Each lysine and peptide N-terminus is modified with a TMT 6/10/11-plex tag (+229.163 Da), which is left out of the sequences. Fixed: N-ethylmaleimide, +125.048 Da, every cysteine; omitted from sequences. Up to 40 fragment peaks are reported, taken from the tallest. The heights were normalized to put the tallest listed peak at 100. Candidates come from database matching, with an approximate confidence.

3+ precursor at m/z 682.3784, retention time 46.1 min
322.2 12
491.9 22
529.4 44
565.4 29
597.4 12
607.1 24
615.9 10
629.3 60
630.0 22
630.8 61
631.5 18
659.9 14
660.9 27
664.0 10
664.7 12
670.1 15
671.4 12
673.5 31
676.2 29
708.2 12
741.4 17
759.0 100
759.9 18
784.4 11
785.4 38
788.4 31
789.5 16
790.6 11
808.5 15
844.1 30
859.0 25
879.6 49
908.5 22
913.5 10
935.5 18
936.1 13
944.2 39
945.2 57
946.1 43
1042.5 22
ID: VCIDKDSGDVAALR
Conf.: secure, 99%
Mods: only the fixed ones
Formula: C82[13C]8H151N21[15N]2O28S
Monoisotopic mass: 2044.1029 Da
Bonds covered: 8 of 13
Species: Mus musculus
Neutral mass: 2044.113 Da
Order not shown by the fragments: C2-D4, K5-D6, S7-D9
Peak assignments: 759.0 b_9++; 630.8 y_10++; 629.3 b_6++; 879.6 b_12++; 529.4 y_5; 785.4 b_4; 788.4 y_8; 844.1 b_11++; 859.0 y_13++; 789.5 y_8 M+1; 808.5 b_10++; 936.1 b_13++; 664.0 b_7-H2O++

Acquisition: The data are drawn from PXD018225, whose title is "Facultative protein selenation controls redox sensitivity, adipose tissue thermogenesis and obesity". organism=Mus musculus. Digestion enzyme: trypsin. Instrument: LTQ Orbitrap Velos (fragmentation by CID). Fragments were measured at unit resolution, so match them within 0.5 m/z.